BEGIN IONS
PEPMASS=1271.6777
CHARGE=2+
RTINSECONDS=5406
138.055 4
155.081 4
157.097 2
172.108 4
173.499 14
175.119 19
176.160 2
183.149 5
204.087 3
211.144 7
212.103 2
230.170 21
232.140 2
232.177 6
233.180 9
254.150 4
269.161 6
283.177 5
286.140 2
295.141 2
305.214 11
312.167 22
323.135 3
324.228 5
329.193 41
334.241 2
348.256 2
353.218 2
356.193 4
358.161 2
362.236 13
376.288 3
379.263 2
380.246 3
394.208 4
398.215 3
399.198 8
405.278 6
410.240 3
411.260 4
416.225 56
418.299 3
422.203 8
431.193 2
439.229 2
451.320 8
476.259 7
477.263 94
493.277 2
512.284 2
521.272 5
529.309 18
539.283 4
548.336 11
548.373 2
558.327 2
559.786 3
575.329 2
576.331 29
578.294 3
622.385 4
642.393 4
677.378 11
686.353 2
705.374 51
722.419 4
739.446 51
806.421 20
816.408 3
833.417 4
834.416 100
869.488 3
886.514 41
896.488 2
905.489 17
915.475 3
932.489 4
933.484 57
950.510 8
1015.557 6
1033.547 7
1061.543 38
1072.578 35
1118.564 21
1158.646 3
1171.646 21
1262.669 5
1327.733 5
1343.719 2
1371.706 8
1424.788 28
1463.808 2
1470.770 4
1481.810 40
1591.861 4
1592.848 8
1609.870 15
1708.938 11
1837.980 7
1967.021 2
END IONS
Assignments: b5 at 834.416 | b2 at 477.263 | b6 at 933.484 | y4 at 416.225 | b4 at 705.374 | y7 at 739.446 | y3 at 329.193 | y8 at 886.514 | y15 at 1481.810 | b7 at 1061.543 | y10 at 1072.578 | b3 at 576.331 | y14 at 1424.788 | y3-NH3 at 312.167 | y11 at 1171.646 | b8 at 1118.564 | a5 at 806.421 | y1 at 175.119 | y5 at 529.309 | a6 at 905.489 | y16 at 1609.870 | b1 at 362.236 | a3 at 548.336 | whole tag at 305.214 | a4 at 677.378 | y17 at 1708.938 | y16-NH3 at 1592.848 | b11 at 1371.706 | y4-NH3 at 399.198 | y20++ at 1033.547 | y18 at 1837.980 | PI internal at 211.144 | y9 at 1015.557 | PII internal at 324.228 | y13 at 1327.733 | precursor-H2O++ at 1262.669 | PI-CO internal at 183.149 | y7-NH3 at 722.419 | y16-H2O at 1591.861 | b12 at 1470.770 | GP internal at 155.081 | y6 at 642.393 | PIIS internal at 411.260 | PGV internal at 254.150 | PGVVGE internal at 539.283 | y8-NH3 at 869.488 | b6-H2O at 915.475 | PGVVG internal at 410.240 | y4-H2O at 398.215 | b5-H2O at 816.408 | GV internal at 157.097 | y15-H2O at 1463.808 | a11 at 1343.719 | y5-NH3 at 512.284 | GEFP internal at 431.193 | GPG internal at 212.103 | y2 at 232.140 | VEE internal at 358.161 | PGVV internal at 353.218 | y19 at 1967.021 | VGE internal at 286.140 | a1 at 334.241
Best match: (tmtpro)-GDVEEVQGPGVVGEFPIISPGR
ID confidence: 99%
PTMs: a TMTpro tag on the N-terminus; Chemical formula: C107[13C]7H181N27[15N]2O36; Precursor mass error: +0.3 ppm; Intensity explained: 85%; Bond coverage: 20 of 21; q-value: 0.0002; Protein: F-box only protein 3 (Fbxo3, D4ABP9); Protein's organism: Rattus norvegicus

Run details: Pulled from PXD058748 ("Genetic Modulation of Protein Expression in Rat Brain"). The specimen is from Rattus norvegicus. Recorded for this sample: material: whole brain. Peptides were generated by digestion with trypsin. Acquisition details: instrument Orbitrap Fusion, fragmentation HCD.